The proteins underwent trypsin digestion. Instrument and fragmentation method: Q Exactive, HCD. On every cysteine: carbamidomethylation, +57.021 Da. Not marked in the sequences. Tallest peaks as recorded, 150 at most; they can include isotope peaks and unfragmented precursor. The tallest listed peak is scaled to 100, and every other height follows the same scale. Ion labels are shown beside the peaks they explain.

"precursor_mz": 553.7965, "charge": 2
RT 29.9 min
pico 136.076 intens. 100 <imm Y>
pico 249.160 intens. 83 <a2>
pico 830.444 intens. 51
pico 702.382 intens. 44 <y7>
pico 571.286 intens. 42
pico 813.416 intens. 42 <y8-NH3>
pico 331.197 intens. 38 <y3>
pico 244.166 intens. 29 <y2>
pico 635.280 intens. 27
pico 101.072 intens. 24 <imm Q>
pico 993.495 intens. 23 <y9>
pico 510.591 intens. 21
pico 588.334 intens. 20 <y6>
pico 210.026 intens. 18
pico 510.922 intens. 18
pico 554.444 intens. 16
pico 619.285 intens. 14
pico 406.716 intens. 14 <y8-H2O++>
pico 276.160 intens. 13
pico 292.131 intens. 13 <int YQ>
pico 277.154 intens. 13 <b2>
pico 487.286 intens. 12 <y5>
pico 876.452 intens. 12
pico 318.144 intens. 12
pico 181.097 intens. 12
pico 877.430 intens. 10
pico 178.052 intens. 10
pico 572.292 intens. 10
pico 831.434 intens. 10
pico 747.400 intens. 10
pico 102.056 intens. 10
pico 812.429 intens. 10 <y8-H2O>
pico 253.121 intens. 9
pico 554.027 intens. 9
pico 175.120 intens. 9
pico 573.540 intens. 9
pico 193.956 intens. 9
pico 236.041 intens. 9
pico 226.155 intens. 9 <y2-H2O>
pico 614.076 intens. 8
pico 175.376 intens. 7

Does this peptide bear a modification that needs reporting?
No reportable modification.

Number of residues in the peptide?
Residue count: 10.

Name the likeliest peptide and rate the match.
- LYQNTGVSPK (firm)

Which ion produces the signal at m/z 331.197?
Ion: y3. m/z: 331.197. Corresponds to the last 3 residues (SPK), charge 1+.